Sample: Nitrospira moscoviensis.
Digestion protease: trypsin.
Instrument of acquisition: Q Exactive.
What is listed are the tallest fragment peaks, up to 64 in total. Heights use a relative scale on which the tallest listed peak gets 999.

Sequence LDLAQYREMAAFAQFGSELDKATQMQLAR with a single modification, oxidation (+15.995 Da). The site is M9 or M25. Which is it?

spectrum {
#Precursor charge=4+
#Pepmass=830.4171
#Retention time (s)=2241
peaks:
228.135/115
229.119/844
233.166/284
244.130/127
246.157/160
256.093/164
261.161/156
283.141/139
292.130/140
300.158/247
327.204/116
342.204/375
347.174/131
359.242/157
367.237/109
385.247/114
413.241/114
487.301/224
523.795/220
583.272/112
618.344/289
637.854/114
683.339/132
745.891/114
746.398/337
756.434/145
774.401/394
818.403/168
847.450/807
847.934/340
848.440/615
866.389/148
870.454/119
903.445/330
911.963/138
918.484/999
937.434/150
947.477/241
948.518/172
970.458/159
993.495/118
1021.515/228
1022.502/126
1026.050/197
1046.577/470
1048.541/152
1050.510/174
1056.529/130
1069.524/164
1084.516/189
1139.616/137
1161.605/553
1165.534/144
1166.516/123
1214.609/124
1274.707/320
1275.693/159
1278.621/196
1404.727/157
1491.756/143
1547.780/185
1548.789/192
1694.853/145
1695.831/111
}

The evidence from y7 at 847.450, y8 at 918.484 and y10 at 1161.605 fits M9 and not M25. The modification lies on M9, hence LDLAQYREM[+15.9949]AAFAQFGSELDKATQMQLAR.

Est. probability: 99%
Assignments: 229.119 b2, 244.130 int(DK), 246.157 y2, 292.130 int(QY), 300.158 int(DLA), 342.204 b3, 347.174 int(FAQ), 359.242 y3, 385.247 a4, 413.241 b4, 487.301 y4, 523.795 y9++, 618.344 y5, 637.854 y11++, 745.891 y13++, 746.398 y6, 774.401 y14++, 847.450 y7, 847.934 y15++, 848.440 y15++ iso1, 903.445 y16-NH3++, 911.963 y16++, 918.484 y8, 947.477 y17++, 1046.577 y9, 1056.529 y19++, 1161.605 y10, 1274.707 y11, 1278.621 b11, 1547.780 y14, 1548.789 y14 iso1, 1694.853 y15